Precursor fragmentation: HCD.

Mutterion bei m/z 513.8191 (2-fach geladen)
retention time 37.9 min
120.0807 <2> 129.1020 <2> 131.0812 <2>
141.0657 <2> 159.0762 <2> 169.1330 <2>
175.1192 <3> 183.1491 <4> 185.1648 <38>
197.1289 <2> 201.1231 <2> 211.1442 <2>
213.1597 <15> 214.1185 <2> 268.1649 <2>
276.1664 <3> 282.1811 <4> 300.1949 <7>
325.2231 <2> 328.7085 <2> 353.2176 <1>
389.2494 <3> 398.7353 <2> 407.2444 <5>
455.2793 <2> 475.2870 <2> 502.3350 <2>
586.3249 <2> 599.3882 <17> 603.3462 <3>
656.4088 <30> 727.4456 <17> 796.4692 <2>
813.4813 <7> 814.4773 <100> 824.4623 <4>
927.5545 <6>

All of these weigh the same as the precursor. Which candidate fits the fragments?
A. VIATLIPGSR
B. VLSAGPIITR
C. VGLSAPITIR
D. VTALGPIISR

Chosen: B (VLSAGPIITR). In terms of matched b and y ions, the counts are 4 for A, 12 for B, 6 for C and 3 for D.

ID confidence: 0.99
Ions assigned: 131.08: int(SA-CO) | 141.07: int(SA-H2O) | 159.08: int(SA) | 175.12: y1 | 183.15: int(PI-CO) | 185.16: a2 | 201.12: int(LS) | 211.14: int(PI) | 213.16: b2 | 268.16: int(GPI) | 276.17: y2 | 282.18: b3-H2O | 300.19: b3 | 328.71: y6++ | 353.22: b4-H2O | 389.25: y3 | 398.74: y8-H2O++ | 455.28: y9-H2O++ | 502.34: y4 | 599.39: y5 | 656.41: y6 | 727.45: y7 | 796.47: y8-H2O | 814.48: y8 | 927.55: y9